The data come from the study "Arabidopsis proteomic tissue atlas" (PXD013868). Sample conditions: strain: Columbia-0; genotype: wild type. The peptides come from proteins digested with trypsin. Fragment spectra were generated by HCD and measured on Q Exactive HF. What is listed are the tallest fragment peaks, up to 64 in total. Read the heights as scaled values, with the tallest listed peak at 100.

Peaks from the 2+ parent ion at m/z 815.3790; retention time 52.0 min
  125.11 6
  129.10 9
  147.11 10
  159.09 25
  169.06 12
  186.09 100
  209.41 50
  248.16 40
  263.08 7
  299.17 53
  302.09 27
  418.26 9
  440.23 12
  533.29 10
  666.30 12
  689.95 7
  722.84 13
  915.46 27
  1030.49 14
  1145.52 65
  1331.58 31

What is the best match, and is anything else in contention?
ANLWDDGSTHDAVTK, probability 0.99

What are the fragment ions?
147.11 [y1], 248.16 [y2], 418.26 [y4], 533.29 [y5], 915.46 [y9], 1030.49 [y10], 1145.52 [y11], 1331.58 [y12], 666.30 [y12^2], 722.84 [y13^2], 186.09 [b2], 299.17 [b3], 129.10 [y1-18], 169.06 [b2-17], 159.09 [imm. W]

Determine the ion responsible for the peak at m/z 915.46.
The peak at m/z 915.46 is assigned to y9, which represents the last 9 residues (GSTHDAVTK), charge 1+.

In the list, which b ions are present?
b2 and b3.